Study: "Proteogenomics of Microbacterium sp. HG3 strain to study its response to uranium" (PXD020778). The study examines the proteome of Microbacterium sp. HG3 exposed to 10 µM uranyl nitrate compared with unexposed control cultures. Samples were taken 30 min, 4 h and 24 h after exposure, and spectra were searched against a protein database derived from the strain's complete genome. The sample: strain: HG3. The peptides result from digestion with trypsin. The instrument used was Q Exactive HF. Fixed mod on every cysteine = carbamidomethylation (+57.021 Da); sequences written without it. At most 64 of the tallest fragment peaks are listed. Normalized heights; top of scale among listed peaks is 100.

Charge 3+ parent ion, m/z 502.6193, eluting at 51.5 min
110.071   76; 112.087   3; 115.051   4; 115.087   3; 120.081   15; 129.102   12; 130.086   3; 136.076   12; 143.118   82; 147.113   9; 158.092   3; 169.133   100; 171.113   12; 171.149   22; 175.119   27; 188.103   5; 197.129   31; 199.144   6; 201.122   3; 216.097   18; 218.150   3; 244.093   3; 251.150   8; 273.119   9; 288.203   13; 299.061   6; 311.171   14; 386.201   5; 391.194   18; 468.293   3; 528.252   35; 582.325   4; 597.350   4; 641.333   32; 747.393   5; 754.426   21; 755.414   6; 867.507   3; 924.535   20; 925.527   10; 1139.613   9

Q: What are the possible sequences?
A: GLPVNTGLIIHSER
Probability correct: 0.99

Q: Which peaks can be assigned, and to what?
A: 110.07 -> immonium H, 112.09 -> immonium R-NH3, 143.12 -> a2, 158.09 -> y1-NH3, 169.13 -> int PV-CO, 171.11 -> b2, 175.12 -> y1, 188.10 -> int NT-CO, 197.13 -> int PV, 216.10 -> int NT, 251.15 -> int IH, 273.12 -> int NTG, 311.17 -> int PVN, 386.20 -> int NTGL, 391.19 -> y3, 528.25 -> y4, 582.33 -> b6, 641.33 -> y5, 754.43 -> y6, 867.51 -> y7, 924.54 -> y8, 1139.61 -> y10

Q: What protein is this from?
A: ATP-binding protein (RSA3_15245, A0A147F4S7, Microbacterium testaceum), residues 200 to 213 (other genes whose proteins hold it: 4).

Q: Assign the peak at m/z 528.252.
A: The m/z 528.252 peak is y4, meaning the last 4 residues (HSER), charge 1+.